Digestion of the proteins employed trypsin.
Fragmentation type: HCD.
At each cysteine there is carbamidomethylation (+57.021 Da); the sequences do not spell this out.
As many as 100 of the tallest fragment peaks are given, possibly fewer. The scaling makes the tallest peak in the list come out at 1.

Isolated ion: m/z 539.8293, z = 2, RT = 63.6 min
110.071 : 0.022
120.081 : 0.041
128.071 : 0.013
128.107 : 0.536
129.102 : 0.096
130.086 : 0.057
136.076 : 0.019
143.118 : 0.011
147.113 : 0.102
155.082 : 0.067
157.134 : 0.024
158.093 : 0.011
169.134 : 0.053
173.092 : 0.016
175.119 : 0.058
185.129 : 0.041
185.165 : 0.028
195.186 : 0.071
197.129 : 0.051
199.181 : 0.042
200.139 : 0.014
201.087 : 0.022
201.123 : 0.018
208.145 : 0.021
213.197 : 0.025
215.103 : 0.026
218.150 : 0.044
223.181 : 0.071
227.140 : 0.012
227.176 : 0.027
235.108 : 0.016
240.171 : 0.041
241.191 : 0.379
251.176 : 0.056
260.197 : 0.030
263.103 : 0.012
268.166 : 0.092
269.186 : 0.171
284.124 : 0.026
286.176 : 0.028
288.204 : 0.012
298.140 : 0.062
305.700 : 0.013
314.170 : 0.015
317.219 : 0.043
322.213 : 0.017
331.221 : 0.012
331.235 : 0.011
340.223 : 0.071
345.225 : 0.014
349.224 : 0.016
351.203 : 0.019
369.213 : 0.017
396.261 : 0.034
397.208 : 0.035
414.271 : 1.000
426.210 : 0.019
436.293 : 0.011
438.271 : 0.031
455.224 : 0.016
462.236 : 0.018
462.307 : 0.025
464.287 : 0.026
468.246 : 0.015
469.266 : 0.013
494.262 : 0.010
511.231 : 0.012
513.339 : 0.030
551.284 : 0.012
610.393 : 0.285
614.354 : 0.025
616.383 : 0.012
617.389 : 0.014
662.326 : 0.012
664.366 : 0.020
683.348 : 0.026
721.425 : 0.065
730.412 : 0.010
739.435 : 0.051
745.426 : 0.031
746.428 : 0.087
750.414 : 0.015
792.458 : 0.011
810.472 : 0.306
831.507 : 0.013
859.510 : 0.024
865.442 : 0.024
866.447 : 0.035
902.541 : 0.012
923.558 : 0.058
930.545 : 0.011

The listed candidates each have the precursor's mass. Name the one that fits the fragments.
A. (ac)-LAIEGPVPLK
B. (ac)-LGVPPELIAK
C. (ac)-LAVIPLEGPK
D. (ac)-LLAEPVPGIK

(D)
Matched b and y ions stand at 9 for A, 4 for B, 3 for C and 13 for D.

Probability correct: 99%
Peak annotations: {"128.107": "a1", "129.102": "y1-H2O", "130.086": "y1-NH3", "147.113": "y1", "155.082": "int PG", "157.134": "int LA-CO", "169.134": "int PV-CO", "173.092": "int AE-CO", "185.129": "int LA", "197.129": "int PV", "201.087": "int AE", "241.191": "a2", "251.176": "b2-H2O", "260.197": "y2", "268.166": "int PGI", "269.186": "b2", "298.140": "int AEP", "305.700": "y6 2+", "314.170": "int LAE", "317.219": "y3", "322.213": "b3-H2O", "340.223": "b3", "351.203": "int PVPG", "396.261": "y4-H2O", "397.208": "int AEPV", "414.271": "y4", "464.287": "int PVPGI", "469.266": "b4", "513.339": "y5", "610.393": "y6", "721.425": "y7-H2O", "739.435": "y7", "792.458": "y8-H2O", "810.472": "y8", "923.558": "y9"}